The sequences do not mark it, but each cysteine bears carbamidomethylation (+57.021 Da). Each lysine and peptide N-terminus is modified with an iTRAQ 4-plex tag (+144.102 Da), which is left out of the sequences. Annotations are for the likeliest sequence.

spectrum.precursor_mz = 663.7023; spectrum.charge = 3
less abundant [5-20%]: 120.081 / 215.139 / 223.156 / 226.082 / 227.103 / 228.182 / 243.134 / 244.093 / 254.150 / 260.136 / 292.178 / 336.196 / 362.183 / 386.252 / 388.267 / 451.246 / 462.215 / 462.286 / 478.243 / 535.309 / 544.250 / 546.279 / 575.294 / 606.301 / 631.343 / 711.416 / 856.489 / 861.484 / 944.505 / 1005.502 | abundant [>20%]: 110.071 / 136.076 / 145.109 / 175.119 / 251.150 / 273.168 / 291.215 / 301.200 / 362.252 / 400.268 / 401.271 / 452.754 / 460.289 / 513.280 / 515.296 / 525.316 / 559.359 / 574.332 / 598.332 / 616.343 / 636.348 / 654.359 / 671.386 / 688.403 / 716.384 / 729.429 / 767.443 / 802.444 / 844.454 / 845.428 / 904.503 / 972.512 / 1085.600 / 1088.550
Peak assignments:
- 291.215: y1
- 362.252: y2
- 525.316: y3
- 654.359: y4
- 767.443: y5
- 904.503: y6
- 452.754: y6(2+)
- 273.168: b1
- 386.252: b2
- 515.296: b3
- 616.343: b4
- 729.429: b5
- 844.454: b6
- 972.512: b7
- 1085.600: b8
- 636.348: y4-H2O
- 598.332: b4-H2O
- 711.416: b5-H2O
- 215.139: internal TI
- 223.156: internal LH-CO
- 243.134: internal LE
- 244.093: internal DQ
- 251.150: internal LH
- 110.071: imm(H)
- 136.076: imm(Y)
- 145.109: cleaved tag
Proposed peptides: {"QLETIDQLHLEYAK": 0.99}
Error: +1.4 ppm
Intensity explained: 59%
Backbone bonds with an ion: 13 of 13
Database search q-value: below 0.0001
From protein: Alpha-actinin-4 (Actn4, P57780)

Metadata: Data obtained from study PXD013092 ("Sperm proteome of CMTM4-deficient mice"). Sample from Mus musculus. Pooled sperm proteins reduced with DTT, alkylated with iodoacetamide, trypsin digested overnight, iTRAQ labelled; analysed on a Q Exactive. Sample conditions: material: sperm; itraq mix: Cmtm4 knockout and wild type. The digestion used trypsin. Measured on Q Exactive.